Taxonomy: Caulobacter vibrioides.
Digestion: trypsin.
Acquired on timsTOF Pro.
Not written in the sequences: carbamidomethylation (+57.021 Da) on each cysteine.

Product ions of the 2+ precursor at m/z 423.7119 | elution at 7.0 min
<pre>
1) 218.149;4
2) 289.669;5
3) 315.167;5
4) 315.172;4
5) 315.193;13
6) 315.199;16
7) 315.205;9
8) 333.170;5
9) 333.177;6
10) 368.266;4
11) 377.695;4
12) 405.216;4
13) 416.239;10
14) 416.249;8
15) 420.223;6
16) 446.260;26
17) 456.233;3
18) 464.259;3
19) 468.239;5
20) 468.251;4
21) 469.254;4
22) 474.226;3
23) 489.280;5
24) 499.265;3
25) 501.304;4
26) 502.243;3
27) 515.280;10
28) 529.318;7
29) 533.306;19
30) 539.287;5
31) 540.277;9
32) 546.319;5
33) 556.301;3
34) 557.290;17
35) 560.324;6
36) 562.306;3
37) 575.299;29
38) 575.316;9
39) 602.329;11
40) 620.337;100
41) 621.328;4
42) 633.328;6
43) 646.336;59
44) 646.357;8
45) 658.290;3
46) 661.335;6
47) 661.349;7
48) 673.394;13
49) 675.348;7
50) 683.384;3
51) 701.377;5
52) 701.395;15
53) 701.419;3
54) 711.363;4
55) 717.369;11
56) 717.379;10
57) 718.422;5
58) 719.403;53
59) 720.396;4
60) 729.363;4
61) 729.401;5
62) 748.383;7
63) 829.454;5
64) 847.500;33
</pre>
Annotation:
218.149 → y2
315.167 → y3-H2O
333.177 → y3
446.260 → y4
557.290 → y5-H2O
575.299 → y5
646.336 → y6
717.379 → y7
Peptide: EAAELDAK, 0.99
Modified residues: none | Molecular formula: C35H59N9O15 | Precursor mass error: -4.5 ppm | Matched intensity: 23% | Bonds covered: 6 of 7 | From protein: Transcription termination/antitermination protein NusA (nusA, Q9AC23) | Organism: Caulobacter vibrioides | Residues whose order the peaks leave open: A7-K8
Likely interfering peptide: KVGFTPAK, charge 2, m/z 424.25; its peaks: y3 315.199, y4 416.249, b5 533.306, y6 620.337, b7 701.395, y7 719.403